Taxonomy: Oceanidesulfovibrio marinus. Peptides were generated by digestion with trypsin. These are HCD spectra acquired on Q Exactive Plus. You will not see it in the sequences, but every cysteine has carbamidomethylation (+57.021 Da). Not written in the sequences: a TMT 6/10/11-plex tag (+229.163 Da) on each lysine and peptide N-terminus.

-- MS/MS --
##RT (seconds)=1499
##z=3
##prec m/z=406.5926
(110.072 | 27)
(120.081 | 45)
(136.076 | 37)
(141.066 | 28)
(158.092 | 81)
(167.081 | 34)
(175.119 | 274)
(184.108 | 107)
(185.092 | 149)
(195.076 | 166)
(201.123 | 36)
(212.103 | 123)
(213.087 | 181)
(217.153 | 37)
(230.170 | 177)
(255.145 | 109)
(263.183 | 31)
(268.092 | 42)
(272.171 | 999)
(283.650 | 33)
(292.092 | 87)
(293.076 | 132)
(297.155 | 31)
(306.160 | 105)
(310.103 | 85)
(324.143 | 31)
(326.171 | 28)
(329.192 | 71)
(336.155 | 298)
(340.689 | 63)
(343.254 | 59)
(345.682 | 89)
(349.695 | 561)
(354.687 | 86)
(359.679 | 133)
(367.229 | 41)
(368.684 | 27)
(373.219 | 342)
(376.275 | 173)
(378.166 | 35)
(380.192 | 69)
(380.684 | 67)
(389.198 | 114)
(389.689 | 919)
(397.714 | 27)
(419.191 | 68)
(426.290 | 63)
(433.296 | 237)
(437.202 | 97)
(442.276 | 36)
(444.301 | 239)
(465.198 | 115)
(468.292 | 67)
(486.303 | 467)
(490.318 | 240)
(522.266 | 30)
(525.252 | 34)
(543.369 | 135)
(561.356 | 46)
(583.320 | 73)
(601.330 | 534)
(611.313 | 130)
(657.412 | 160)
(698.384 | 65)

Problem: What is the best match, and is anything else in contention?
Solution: LTVNAGGK
Certainty: 0.99

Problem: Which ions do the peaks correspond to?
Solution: 217.153 -> y2++, 230.170 -> cleaved tag, 343.254 -> b1, 376.275 -> y1, 426.290 -> b2-H2O, 433.296 -> y2, 444.301 -> b2, 490.318 -> y3, 543.369 -> b3, 561.356 -> y4, 657.412 -> b4

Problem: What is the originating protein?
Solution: Polyribonucleotide nucleotidyltransferase (pnp, A0ABX6NLN8), residues 10 to 17.

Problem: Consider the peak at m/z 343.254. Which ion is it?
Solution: m/z 343.254 represents b1, namely the first residue (L), charge 1+.

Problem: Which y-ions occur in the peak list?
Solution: y1, y2, y3 and y4.